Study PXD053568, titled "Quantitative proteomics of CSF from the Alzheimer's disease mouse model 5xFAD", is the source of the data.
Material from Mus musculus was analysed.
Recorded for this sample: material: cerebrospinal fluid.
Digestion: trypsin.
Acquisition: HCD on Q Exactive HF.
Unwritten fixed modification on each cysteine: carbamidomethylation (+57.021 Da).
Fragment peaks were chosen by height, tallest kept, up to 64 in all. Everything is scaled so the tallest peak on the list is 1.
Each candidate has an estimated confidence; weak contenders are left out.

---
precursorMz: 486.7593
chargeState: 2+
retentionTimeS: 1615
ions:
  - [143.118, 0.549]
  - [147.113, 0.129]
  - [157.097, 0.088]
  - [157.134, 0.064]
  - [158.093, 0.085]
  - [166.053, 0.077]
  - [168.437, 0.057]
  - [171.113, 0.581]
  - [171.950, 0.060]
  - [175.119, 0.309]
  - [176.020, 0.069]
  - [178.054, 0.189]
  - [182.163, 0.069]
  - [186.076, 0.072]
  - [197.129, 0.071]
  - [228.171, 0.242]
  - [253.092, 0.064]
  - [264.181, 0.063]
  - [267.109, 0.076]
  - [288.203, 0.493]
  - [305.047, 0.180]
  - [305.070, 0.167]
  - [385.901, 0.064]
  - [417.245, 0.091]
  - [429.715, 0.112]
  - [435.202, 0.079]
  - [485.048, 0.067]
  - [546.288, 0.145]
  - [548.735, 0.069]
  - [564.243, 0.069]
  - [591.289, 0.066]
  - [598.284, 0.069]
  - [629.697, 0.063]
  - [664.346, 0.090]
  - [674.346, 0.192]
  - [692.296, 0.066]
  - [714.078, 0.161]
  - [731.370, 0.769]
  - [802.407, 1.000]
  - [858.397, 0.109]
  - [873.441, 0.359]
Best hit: VAAGGAEELR, probability 99%
PTMs: none | Formula: C40H69N13O15 | Monoisotopic mass: 971.5036 Da | Explained intensity: 62% | Backbone bonds with an ion: 8 of 9 | Taxon: Mus musculus | Neutral mass: 971.504 Da | Specificity: one end was not made by the enzyme
Fragment assignments: y1 175.119; y2 288.203; y3 417.245; y4 546.288; y6 674.346; y7 731.370; y8 802.407; y9 873.441; b2 171.113; y1-17 158.093; a2 143.118